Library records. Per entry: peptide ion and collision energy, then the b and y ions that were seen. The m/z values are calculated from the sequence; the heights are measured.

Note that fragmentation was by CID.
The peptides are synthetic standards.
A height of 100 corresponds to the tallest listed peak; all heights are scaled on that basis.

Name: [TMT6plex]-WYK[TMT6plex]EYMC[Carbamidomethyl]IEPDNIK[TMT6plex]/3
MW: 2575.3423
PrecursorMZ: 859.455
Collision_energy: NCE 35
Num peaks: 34
376.28 21 y1
408.24 3 y5^2+
416.25 3 b1
468.79 2 b3^2+
489.36 6 y2
533.31 11 b4^2+
579.31 1 b2
603.40 29 y3
614.84 11 b5^2+
674.84 2 y9^2+
680.36 23 b6^2+
718.43 4 y4
760.38 49 b7^2+
815.48 79 y5
816.92 53 b8^2+
881.44 100 b9^2+
929.97 3 b10^2+
936.57 1 b3
944.53 17 y6
987.48 24 b11^2+
999.53 2 y12^2+
1044.50 7 b12^2+
1057.61 6 y7
1065.61 4 b4
1081.06 7 y13^2+
1101.04 7 b13^2+
1217.64 5 y8
1228.68 4 b5
1348.68 3 y9
1359.72 4 b6
1511.74 2 y10
1519.75 1 b7
1632.83 2 b8
1761.87 3 b9

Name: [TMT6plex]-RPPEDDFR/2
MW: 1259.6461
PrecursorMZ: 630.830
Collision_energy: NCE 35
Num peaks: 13
322.19 82 y2
386.27 12 b1
412.73 2 b5^2+
437.21 14 y3
438.20 3 y7^2+
470.24 2 b6^2+
543.77 2 b7^2+
552.24 7 y4
709.42 4 b4
824.45 21 b5
875.39 14 y7
939.47 100 b6
1086.54 2 b7

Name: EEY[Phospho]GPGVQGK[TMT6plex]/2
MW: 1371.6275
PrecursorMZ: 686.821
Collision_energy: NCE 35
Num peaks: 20
259.09 2 b2
359.23 9 y5^2+
376.28 15 y1
407.75 23 y6^2+
433.30 77 y2
436.26 5 y7^2+
502.12 6 b3
557.78 29 y8^2+
559.14 21 b4
561.36 100 y3
622.30 3 y9^2+
656.20 51 b5
660.42 17 y4
713.22 2 b6
717.45 4 y5
812.29 12 b7
814.50 18 y6
871.52 10 y7
940.34 5 b8
997.37 1 b9

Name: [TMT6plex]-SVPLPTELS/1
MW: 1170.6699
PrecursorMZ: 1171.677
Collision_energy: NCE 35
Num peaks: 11
416.27 39 b2
513.32 5 b3
546.28 27 y5
626.41 74 b4
659.36 2 y6
723.46 2 b5
756.41 47 y7
824.51 12 b6
855.48 13 y8
953.55 69 b7
1066.63 100 b8

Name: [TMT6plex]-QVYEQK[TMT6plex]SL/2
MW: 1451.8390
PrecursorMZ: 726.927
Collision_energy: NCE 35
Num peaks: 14
358.23 55 b1
457.30 37 b2
498.78 2 y6^2+
548.32 5 y7^2+
576.39 20 y3
617.86 76 b6^2+
620.36 23 b3
661.38 59 b7^2+
704.45 100 y4
749.40 32 b4
833.49 23 y5
877.46 17 b5
996.56 67 y6
1095.62 54 y7

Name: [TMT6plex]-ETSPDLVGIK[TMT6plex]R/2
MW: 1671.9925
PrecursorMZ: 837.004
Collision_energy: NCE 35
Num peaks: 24
359.21 10 b1
457.82 9 y6^2+
460.26 7 b2
515.33 1 y7^2+
532.38 2 y2
547.29 11 b3
563.86 4 y8^2+
607.38 3 y9^2+
645.46 2 y3
657.90 14 y10^2+
702.48 11 y4
749.95 9 b10^2+
759.37 100 b5
801.55 5 y5
872.46 7 b6
914.63 67 y6
971.52 9 b7
1028.55 3 b8
1029.66 3 y7
1126.71 20 y8
1141.63 4 b9
1213.75 8 y9
1314.79 12 y10
1498.89 7 b10